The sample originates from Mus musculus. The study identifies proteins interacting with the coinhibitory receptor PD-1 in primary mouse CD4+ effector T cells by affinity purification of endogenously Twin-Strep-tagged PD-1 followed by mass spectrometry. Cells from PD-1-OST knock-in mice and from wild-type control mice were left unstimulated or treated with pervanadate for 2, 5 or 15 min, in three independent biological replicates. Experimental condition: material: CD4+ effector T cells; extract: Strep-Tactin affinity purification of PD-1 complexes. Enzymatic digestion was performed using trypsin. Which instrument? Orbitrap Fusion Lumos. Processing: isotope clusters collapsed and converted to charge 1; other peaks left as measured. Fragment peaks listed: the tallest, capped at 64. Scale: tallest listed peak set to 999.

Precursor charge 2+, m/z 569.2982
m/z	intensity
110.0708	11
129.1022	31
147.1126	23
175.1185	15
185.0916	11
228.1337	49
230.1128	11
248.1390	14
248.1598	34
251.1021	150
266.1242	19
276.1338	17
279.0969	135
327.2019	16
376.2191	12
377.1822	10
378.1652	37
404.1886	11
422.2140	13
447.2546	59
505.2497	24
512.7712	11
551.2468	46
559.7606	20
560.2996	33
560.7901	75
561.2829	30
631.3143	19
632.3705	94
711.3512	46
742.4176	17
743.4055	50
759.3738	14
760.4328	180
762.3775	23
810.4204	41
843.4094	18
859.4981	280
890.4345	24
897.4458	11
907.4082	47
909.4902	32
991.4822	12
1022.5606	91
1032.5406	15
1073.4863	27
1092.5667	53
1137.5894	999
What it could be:
- DYVQK[Carbamidomethyl]AQTK	0.90
Modified residues: carbamidomethylation on K5
Precursor error: -0.7 ppm
Matched intensity: 77%
Bond coverage: 8 of 8
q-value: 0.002
Fragment annotation: [(1137.5894, "prec"), (859.4981, "y(7)"), (760.4328, "y(6)"), (251.1021, "a(2)"), (279.0969, "b(2)"), (632.3705, "y(5)"), (1022.5606, "y(8)"), (447.2546, "y(4)"), (743.4055, "y(6)-NH3"), (228.1337, "internal VQ"), (378.1652, "b(3)"), (248.1598, "y(2)"), (129.1022, "y(1)-H2O"), (890.4345, "b(7)"), (762.3775, "b(6)"), (147.1126, "y(1)"), (742.4176, "y(6)-H2O"), (376.2191, "y(3)"), (991.4822, "b(8)"), (230.1128, "internal QT")]